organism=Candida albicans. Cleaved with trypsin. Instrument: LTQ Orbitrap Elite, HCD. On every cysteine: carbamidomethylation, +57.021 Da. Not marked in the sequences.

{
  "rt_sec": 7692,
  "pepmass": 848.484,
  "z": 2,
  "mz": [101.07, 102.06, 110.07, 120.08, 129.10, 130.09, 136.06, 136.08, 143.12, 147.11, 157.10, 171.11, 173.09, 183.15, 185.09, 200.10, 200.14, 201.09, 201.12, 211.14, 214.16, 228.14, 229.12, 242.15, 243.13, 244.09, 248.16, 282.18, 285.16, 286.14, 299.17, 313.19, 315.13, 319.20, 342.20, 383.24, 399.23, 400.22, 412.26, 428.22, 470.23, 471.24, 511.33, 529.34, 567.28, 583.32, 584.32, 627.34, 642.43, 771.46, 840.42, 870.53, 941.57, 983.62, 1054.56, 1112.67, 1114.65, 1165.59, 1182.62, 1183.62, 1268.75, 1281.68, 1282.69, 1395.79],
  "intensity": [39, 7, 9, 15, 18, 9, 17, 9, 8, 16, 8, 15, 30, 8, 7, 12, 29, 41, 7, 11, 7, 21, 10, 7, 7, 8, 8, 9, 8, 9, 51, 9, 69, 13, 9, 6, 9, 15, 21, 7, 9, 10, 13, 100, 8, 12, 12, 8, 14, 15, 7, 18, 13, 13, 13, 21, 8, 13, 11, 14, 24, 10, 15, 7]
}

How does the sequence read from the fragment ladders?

Precursor at m/z 848.484 and 2+, hence neutral mass 1694.953 Da.

For the y series, read from the C-terminus and start from water plus a proton (19.018):
y1 147.11: +128.09 = K
y2 248.16: +101.05 = T
y3 319.20: +71.04 = A
y5 529.34: +210.14 = a gap that may be L/I + P (this step gives no order)
y6 642.43: +113.09 = L/I
y7 771.46: +129.03 = E
y8 870.53: +99.07 = V
y9 983.62: +113.09 = L/I
y10 1112.67: +129.05 = E
y12 1268.75: +156.08 = a gap that may be G + V (this step gives no order)
Difference between MH+ and the last y ion: 427.21 = an unresolved gap

b series (read from the N-terminus; start 1.007, a proton):
b2 201.09: +200.08 = a gap that may be A + E (this step gives no order)
b3 315.13: +114.04 = N
b4 428.22: +113.09 = L/I
b(n) 1054.56: +626.34 = an unresolved gap

So far the sequence reads [gap 200.08]NL[gap 156.08]ELVEL[gap 210.14]ATK, with masses in place of the unread parts. Leu and Ile weigh the same, so both are written L.

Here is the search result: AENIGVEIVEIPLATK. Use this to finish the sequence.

200.08: AE, 200.080 by calculation
156.08: GV, 156.090 by calculation
210.14: PL, 210.137 by calculation
Total: 1694.945 Da calculated, 1694.953 Da from the precursor.

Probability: 99%
Assignments: y1 (147.11), y2 (248.16), y3 (319.20), y5 (529.34), y6 (642.43), y7 (771.46), y8 (870.53), y9 (983.62), y10 (1112.67), y12 (1268.75), b2 (201.09), b3 (315.13), b4 (428.22), b10 (1054.56), y1-18 (129.10), y1-17 (130.09), y5-18 (511.33), b6-17 (567.28), a2 (173.09), a4 (400.22), internal IG-28 (143.12), internal GV (157.10), internal IG (171.11), internal IP-28 (183.15), internal NI-28 (200.14), internal VE-28 (201.12), internal IP (211.14), internal NI (228.14), internal VE (229.12), internal EI (243.13), internal EN (244.09), internal PLA (282.18), internal NIG (285.16), internal GVE (286.14), internal VEI (342.20), internal IGVE (399.23), imm(E) (102.06)